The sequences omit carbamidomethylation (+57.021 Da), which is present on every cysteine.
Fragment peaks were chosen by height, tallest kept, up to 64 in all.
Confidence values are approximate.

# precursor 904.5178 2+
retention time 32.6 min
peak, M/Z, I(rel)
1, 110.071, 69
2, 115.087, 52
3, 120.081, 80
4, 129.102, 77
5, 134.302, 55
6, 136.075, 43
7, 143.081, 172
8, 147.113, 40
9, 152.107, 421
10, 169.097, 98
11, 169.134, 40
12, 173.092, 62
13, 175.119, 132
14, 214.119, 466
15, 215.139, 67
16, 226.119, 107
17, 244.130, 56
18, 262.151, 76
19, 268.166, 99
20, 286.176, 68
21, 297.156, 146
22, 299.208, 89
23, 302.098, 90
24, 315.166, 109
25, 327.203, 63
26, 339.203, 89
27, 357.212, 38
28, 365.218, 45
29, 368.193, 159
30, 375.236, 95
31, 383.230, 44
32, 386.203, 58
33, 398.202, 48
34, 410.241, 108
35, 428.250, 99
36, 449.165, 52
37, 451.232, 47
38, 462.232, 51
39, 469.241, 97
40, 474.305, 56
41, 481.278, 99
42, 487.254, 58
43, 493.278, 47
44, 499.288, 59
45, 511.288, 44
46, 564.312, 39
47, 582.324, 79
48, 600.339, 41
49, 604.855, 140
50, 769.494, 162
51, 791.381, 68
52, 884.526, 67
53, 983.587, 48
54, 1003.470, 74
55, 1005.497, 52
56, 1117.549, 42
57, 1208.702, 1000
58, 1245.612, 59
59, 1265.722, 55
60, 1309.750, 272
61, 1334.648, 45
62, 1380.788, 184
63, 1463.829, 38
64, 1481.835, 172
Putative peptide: AAALTATPQVDK(cr)VVLSR - firm
PTMs: crotonylation on K12
Chemical formula: C80H138N22O25
Calculated mass: 1807.0203 Da
Precursor error: +0.4 ppm
Cleavages seen: 13 of 16
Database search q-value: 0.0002
Protein: Isochorismate synthase EntC (entC, P0AEJ3)
Residues: 136-152
Species: Escherichia coli
Explained peaks: 1208.702 [y10], 214.119 [b3], 1309.750 [y11], 1380.788 [y12], 143.081 [b2], 1481.835 [y13], 769.494 [y6], 604.855 [y10++], 175.119 [y1], 410.241 [b5-H2O], 226.119 [int(PQ)], 481.278 [b6-H2O], 268.166 [int(ALT-H2O)], 428.250 [b5], 375.236 [y3], 299.208 [a4], 582.324 [b7-H2O], 262.151 [y2], 286.176 [int(ALT)], 215.139 [int(LT)], 884.526 [y7], 327.203 [b4], 173.092 [int(TA)], 499.288 [b6], 474.305 [y4], 115.087 [a2], 398.202 [int(ATPQ)], 983.587 [y8], 600.339 [b7], 357.212 [int(AALT)], 1463.829 [y13-H2O]

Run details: The biological material was derived from Escherichia coli. Recorded for this sample: material: whole-cell protein; genotype: wild type; extract: crotonyl-lysine peptide enrichment. Cleaved with trypsin. For these measurements the instrument was Q Exactive and fragmentation was done by HCD.